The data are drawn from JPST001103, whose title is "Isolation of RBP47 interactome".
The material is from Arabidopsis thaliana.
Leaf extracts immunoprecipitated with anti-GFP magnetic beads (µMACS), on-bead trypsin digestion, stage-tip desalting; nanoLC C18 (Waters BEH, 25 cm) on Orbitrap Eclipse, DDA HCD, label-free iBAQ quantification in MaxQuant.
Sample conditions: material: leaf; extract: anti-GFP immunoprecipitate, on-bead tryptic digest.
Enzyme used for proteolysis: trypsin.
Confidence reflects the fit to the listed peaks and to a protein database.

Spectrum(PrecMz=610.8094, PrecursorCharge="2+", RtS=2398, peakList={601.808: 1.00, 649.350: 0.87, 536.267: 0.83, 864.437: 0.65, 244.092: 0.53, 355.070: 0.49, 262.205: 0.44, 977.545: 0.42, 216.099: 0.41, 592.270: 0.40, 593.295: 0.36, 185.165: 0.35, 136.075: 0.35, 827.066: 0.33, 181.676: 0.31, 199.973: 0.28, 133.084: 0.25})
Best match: QDISQISSNTK, probability 0.90
Modified residues: none
Formula: C49H85N15O21
Theoretical neutral mass: 1219.6044 Da
Intensity explained: 52%
Backbone bonds with an ion: 4 of 10
Precursor neutral mass: 1219.604 Da
Fragment annotation: 536.267 -> y5, 649.350 -> y6, 864.437 -> y8, 244.092 -> b2, 216.099 -> a2, 601.808 -> prec-H2O 2+